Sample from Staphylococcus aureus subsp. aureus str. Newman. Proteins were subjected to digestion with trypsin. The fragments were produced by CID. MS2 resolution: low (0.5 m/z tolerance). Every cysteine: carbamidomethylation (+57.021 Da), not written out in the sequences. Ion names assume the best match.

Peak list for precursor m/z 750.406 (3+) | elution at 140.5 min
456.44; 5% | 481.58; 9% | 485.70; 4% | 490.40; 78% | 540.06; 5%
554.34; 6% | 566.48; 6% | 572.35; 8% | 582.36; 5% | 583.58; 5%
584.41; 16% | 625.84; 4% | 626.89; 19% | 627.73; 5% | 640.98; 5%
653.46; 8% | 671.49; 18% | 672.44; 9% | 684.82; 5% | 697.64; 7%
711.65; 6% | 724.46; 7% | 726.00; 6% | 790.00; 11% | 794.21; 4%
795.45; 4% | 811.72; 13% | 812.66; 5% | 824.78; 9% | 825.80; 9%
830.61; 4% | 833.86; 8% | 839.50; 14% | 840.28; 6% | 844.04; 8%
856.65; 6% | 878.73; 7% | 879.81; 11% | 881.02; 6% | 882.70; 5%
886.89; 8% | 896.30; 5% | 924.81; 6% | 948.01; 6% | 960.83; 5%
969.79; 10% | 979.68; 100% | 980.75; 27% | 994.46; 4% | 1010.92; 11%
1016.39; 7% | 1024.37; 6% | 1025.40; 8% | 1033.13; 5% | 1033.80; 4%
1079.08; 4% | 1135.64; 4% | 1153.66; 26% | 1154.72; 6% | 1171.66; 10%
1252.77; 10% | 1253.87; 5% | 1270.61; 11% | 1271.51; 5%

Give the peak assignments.
  456.44 y4
  490.40 y9²⁺
  540.06 y10²⁺
  554.34 b5-H2O
  566.48 y5-H2O
  572.35 b5
  583.58 y11²⁺
  584.41 y5
  626.89 b12-H2O²⁺
  640.98 y12²⁺
  653.46 b6-H2O
  671.49 b6
  672.44 b6 M+1
  724.46 b7-H2O
  790.00 y15²⁺
  811.72 y7
  812.66 y7 M+1
  824.78 b16-H2O²⁺
  839.50 b8-NH3 or y16²⁺
  856.65 b8
  882.70 y8
  896.30 y17²⁺
  960.83 y18²⁺
  979.68 y9
  980.75 y9 M+1
  1025.40 y19²⁺
  1033.13 b20²⁺
  1153.66 b11-H2O
  1154.72 b11-H2O M+1
  1171.66 b11
  1252.77 b12-H2O
  1253.87 b12-H2O M+1
  1270.61 b12
  1271.51 b12 M+1

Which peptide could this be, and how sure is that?
SIEEIVANLDSVPANIQTAVR[Label:13C(6)15N(4)] (very strong, 99%)

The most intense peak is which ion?
m/z 979.68 = y9; the last 9 residues (PANIQTAVR), charge 1+.